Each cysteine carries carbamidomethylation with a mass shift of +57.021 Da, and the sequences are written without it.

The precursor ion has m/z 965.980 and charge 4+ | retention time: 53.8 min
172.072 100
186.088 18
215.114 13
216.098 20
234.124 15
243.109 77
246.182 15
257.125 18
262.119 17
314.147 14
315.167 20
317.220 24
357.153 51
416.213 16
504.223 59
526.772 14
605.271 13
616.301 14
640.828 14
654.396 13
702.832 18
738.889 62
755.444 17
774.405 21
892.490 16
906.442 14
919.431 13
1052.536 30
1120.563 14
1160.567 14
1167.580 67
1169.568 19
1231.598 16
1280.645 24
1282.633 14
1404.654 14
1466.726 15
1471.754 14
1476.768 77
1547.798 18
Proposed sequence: (carb)-GAANFTSQVIIMNHPGQIGNGYAPVLDCHTSHIAVK (possible, 40%); or something else (possible, 60%)
Precursor neutral mass: 3859.891 Da
Fragment matches:
172.072 100 b2
186.088 18 AN internal
215.114 13 a3
216.098 20 SQ internal
234.124 15 NF-CO internal
243.109 77 b3
246.182 15 y2
257.125 18 AAN internal
262.119 17 NF internal
314.147 14 ?
315.167 20 SQV internal
317.220 24 y3
357.153 51 b4
416.213 16 TSQV internal
504.223 59 b5
526.772 14 y9++
605.271 13 b6
616.301 14 ?
640.828 14 y11++
654.396 13 y6
702.832 18 ?
738.889 62 y13++
755.444 17 y7
774.405 21 y14++
892.490 16 ?
906.442 14 ?
919.431 13 b9
1052.536 30 y9
1120.563 14 ?
1160.567 14 ?
1167.580 67 ?
1169.568 19 ?
1231.598 16 ?
1280.645 24 y11
1282.633 14 b25-NH3++
1404.654 14 ?
1466.726 15 ?
1471.754 14 y27++
1476.768 77 y13
1547.798 18 y14

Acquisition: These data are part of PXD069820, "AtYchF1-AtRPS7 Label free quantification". The sample comes from Arabidopsis thaliana. Total protein from 11-day-old whole seedlings, chloroform-methanol precipitation, urea lysis, DTT/iodoacetamide, overnight tryptic digestion, C18 desalting; label-free LC-MS/MS on an Orbitrap Fusion Lumos. Sample details: material: whole seedlings; time: 11 days old. Digestion of the proteins employed trypsin. Tandem mass spectra were obtained on Orbitrap Fusion Lumos by means of HCD fragmentation.